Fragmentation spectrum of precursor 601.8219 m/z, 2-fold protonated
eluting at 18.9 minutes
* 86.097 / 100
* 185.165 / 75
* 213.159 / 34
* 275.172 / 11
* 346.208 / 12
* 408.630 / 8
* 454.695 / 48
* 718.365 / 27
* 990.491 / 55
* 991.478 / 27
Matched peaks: imm L/I at 86.097 | a2 at 185.165 | y11 at 990.491 | b2 at 213.159 | y8 at 718.365 | y4 at 346.208 | y3 at 275.172
Likeliest peptide: IVSNASDAVAGAK [90%]
Mods: none
Chemical formula: C50H87N15O19
Mass error: -0.8 ppm
Cleavages seen: 4 of 12
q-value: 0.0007
Order not fixed by the main ion series: I1-V2, S3-A5, S6-V9, G11-K13

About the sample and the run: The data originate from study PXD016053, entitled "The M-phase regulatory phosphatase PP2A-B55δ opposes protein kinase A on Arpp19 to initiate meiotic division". organism=Xenopus laevis. Cleaved with trypsin. The instrument was Q Exactive Plus.